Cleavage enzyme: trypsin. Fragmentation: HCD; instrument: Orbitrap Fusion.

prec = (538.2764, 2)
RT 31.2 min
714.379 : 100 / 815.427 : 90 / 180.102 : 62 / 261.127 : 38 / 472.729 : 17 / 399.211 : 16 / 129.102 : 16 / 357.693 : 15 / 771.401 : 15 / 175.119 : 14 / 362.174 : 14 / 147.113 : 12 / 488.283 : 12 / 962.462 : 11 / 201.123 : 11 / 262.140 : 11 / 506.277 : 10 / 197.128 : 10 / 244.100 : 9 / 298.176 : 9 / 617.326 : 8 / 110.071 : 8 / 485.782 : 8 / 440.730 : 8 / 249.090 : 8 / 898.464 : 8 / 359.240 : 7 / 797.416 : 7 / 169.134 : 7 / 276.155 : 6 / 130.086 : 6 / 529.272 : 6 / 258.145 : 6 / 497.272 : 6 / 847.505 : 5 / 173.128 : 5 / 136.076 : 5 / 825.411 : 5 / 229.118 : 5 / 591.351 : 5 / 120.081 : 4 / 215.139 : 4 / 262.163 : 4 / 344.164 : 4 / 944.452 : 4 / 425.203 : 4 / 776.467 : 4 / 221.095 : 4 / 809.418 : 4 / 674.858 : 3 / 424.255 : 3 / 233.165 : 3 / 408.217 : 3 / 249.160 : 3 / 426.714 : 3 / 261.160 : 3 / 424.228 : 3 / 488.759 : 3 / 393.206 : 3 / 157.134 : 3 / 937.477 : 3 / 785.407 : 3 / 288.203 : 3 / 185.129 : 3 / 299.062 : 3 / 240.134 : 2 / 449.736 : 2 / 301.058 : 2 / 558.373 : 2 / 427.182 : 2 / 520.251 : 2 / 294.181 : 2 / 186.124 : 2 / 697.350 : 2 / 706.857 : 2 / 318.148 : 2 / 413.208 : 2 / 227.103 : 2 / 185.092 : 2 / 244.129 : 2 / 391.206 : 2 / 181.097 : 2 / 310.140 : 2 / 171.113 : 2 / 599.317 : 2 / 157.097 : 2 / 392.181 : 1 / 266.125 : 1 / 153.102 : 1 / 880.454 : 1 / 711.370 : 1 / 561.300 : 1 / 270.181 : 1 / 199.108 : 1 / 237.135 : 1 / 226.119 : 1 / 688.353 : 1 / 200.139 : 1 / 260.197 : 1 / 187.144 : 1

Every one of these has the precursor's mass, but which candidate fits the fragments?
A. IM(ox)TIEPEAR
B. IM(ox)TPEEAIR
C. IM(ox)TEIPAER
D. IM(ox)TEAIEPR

Choice B, IM(ox)TPEEAIR. Count the b and y ions that match: 8 for A, 12 for B, 8 for C and 8 for D.

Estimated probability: 99%
Annotated peaks: 157.134 int AI-CO, 171.113 int TP-CO, 175.119 y1, 181.097 int TP-H2O, 185.129 int AI, 197.128 b2-CH4SO, 199.108 int TP, 221.095 int M(ox)T-CO, 227.103 int PE, 249.090 int M(ox)T, 261.127 b2, 288.203 y2, 298.176 b3-CH4SO, 344.164 b3-H2O, 357.693 y6++, 359.240 y3, 362.174 b3, 399.211 y7-H2O++, 408.217 y7++, 427.182 int PEEA, 472.729 y8-H2O++, 488.283 y4, 506.277 p-CH4SO++, 529.272 p-H2O++, 599.317 y5-H2O, 617.326 y5, 697.350 y6-NH3, 714.379 y6, 797.416 y7-H2O, 815.427 y7, 898.464 y8-CH4SO, 944.452 y8-H2O, 962.462 y8